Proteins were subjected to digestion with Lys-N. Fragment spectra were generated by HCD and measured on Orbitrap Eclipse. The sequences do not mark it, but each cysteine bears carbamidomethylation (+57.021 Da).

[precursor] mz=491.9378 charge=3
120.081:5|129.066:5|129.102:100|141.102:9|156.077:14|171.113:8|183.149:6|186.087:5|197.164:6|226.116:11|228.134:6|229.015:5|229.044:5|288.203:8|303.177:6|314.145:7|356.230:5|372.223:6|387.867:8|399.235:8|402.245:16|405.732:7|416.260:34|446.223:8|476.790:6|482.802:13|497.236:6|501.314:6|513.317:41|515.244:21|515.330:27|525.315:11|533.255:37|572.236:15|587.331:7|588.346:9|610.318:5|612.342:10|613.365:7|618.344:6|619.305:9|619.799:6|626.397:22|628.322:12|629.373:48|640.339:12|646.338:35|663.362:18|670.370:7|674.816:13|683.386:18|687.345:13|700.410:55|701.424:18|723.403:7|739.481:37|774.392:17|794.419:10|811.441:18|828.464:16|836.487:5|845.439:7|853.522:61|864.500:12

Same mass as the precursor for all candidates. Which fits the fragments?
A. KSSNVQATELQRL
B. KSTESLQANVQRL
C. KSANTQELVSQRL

It is B, KSTESLQANVQRL. The b and y ion matches total 2 for A, 11 for B and 2 for C.

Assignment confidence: firm
Annotation: 288.203 is y2 +RL | 416.260 is y3 +Q | 515.330 is y4 +V | 629.373 is y5 +N | 700.410 is y6 +A | 828.464 is y7 +Q | 446.223 is b4 | 533.255 is b5 +S | 646.338 is b6 +L | 774.392 is b7 +Q | 845.439 is b8 +A | 399.235 is y3-NH3 | 612.342 is y5-NH3 | 683.386 is y6-NH3 | 811.441 is y7-NH3 | 515.244 is b5-H2O | 628.322 is b6-H2O | 618.344 is a6 | 314.145 is QAN internal